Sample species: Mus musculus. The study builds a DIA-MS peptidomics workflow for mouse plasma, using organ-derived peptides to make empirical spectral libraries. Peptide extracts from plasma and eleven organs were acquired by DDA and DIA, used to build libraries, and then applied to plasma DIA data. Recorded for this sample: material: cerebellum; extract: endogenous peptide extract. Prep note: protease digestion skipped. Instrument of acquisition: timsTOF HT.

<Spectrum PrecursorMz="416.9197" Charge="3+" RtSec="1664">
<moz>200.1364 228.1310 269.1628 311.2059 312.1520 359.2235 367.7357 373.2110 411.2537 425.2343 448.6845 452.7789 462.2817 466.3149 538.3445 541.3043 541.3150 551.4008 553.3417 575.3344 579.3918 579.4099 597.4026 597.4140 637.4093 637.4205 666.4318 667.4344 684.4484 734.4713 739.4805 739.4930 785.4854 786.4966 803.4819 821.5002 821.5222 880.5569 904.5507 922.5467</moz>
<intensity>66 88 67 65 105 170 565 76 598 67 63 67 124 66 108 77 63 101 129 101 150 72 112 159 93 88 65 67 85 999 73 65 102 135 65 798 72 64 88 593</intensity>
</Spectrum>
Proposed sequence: VNITSPVRLIH
Conf.: 0.99
Precursor error: +1.8 ppm | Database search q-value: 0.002 | Source protein: Hepatic and glial cell adhesion molecule (Hepacam, Q640R3) | Taxon: Mus musculus | Order not shown by the fragments: N2-I3, R8-L9, I10-H11
Ions assigned: {"y6": 734.4713, "y7": 821.5002, "y7²⁺": 411.2537, "y8": 922.5467, "y6²⁺": 367.7357, "y6-NH3²⁺": 359.2235, "y4": 538.3445, "y10²⁺": 575.3344, "y5": 637.4093, "y8-H2O": 904.5507, "y8-H2O²⁺": 452.7789, "y2": 269.1628, "int. PVRL": 466.3149, "y7-H2O": 803.4819}